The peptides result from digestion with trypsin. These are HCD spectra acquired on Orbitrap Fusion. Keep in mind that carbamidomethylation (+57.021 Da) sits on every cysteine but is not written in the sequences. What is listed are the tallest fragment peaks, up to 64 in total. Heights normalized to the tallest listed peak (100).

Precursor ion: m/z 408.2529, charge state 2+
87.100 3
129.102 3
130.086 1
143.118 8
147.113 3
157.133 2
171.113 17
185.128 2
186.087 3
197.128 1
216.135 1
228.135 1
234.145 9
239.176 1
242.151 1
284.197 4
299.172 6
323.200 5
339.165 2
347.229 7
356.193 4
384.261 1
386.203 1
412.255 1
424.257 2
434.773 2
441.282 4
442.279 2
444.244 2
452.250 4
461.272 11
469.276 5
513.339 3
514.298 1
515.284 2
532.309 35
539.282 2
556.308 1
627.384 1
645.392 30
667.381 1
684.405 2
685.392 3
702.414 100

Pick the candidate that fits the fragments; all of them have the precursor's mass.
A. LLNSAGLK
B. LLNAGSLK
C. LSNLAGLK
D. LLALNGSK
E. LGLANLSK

Choice E (LGLANLSK). Matched b and y fragment ions: 3 for A, 6 for B, 3 for C, 3 for D and 11 for E.

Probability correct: 0.99
Assignments: 129.10 is y1-H2O; 130.09 is y1-NH3; 143.12 is a2; 147.11 is y1; 157.13 is LA-CO internal; 171.11 is b2; 185.13 is LA internal; 186.09 is AN internal; 216.14 is y2-H2O; 228.14 is NL internal; 234.15 is y2; 242.15 is GLA internal; 284.20 is b3; 299.17 is LAN internal; 323.20 is y6 2+; 347.23 is y3; 356.19 is GLAN internal; 386.20 is ANLS internal; 412.26 is LANL internal; 441.28 is a5; 444.24 is y4-NH3; 452.25 is b5-NH3; 461.27 is y4; 469.28 is b5; 514.30 is y5-H2O; 515.28 is y5-NH3; 532.31 is y5; 627.38 is y6-H2O; 645.39 is y6; 684.41 is y7-H2O; 685.39 is y7-NH3; 702.41 is y7